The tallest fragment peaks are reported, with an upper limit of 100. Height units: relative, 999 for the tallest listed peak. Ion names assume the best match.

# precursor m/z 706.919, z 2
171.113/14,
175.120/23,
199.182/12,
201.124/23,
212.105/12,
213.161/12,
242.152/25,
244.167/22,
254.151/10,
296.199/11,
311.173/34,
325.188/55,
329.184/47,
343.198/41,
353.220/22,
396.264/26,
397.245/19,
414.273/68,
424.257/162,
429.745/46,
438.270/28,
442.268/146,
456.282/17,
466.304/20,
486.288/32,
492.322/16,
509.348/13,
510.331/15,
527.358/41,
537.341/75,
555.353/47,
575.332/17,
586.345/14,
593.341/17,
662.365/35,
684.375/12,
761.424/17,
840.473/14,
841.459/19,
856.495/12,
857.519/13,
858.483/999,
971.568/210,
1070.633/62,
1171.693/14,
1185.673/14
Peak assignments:
175.120,y1 +R
575.332,y6
662.365,y7 +S
761.424,y8 +V
858.483,y9 +P
429.745,y9++
971.568,y10 +I
486.288,y10++
1070.633,y11 +V
1171.693,y12 +T
586.345,y12++
171.113,b2 +LG
242.152,b3 +A
343.198,b4 +T
442.268,b5 +V
555.353,b6 +I
840.473,y9-H2O
841.459,y9-NH3
325.188,b4-H2O
424.257,b5-H2O
537.341,b6-H2O
414.273,a5
527.358,a6
201.124,internal-TV
213.161,internal-VI
329.184,internal-GATV
397.245,internal-IPVS
Proposed sequence: LGATVIPVSGGGTKR
Confidence: 99%
PTMs: none | Monoisotopic mass: 1411.8147 Da | Bonds covered: 9 of 14 | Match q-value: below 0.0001 | Source protein: Phenylacetate-coenzyme A ligase (paaK-2, Q72BM0) | Location: 151-165 | Protein's organism: Nitratidesulfovibrio vulgaris | Measured neutral mass: 1411.823 Da

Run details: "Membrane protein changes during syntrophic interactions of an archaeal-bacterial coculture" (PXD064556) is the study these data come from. Organisms in this study: Nitratidesulfovibrio vulgaris str. Hildenborough and Methanococcus maripaludis S2. The sample: material: whole cells; medium: CCMA medium, anaerobic, 37 °C; time: stationary phase. The proteins underwent trypsin digestion. Spectra were acquired by HCD fragmentation; the instrument was Orbitrap Exploris 480.